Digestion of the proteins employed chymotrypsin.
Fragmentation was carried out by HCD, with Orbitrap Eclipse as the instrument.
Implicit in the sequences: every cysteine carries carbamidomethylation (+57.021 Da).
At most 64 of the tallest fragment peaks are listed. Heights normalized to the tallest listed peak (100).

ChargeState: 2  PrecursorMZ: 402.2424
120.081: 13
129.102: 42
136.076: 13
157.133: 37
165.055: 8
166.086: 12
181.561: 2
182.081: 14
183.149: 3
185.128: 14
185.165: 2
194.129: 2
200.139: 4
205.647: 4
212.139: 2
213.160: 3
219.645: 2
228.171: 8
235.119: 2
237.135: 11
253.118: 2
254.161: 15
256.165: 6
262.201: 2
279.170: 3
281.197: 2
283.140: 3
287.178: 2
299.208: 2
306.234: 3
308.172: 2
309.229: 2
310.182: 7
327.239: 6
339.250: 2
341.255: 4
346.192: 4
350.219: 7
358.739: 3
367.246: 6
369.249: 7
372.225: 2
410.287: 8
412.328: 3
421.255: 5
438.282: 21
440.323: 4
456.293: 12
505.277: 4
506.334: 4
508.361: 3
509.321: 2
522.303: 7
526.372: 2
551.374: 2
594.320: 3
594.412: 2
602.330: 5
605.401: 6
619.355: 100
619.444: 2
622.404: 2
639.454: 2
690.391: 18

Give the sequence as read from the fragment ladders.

Charge 2+ and m/z 402.2424 put the neutral mass of the precursor at 802.470 Da.

y ladder, read from the C-terminal end, beginning with water plus a proton (19.018):
y1 182.081: +163.063 = Y
y2 253.118: +71.037 = A
y4 522.303: +269.185 = a mass that would fit L/I + R
y5 619.355: +97.052 = P
y6 690.391: +71.036 = A
Gap between the last y ion and the whole peptide (MH+): 113.09 = L/I

Beginning at a proton (1.007), read the b ions from the N-terminus:
b2 185.128: +184.121 = a mass that would fit A + L/I
b4 438.282: +253.154 = a mass that would fit P + R
b6 622.404: +184.122 = a mass that would fit A + L/I
Gap between the last b ion and the whole peptide (MH+, less water): 163.06 = Y

Given the precursor mass, the b ion at 438.282 and the y ion at 522.303 break bonds that are 156.10 apart: R
Given the precursor mass, the b ion at 438.282 and the y ion at 253.118 break bonds that are 113.08 apart: L/I

The peptide matched here is LAPRLAY; its mass is calculated as 802.470 Da. Note that the steps do not separate L from I.

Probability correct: 0.99
Annotated peaks: imm(Y) = 136.076 | a2 = 157.133 | y1 = 182.081 | b2 = 185.128 | b4(2+) = 219.645 | y2 = 253.118 | internal PR = 254.161 | y5(2+) = 310.182 | internal PRL = 367.246 | a4 = 410.287 | b4-NH3 = 421.255 | b4 = 438.282 | y4-NH3 = 505.277 | y4 = 522.303 | a6 = 594.412 | y5-NH3 = 602.330 | y5 = 619.355 | b6 = 622.404 | y6 = 690.391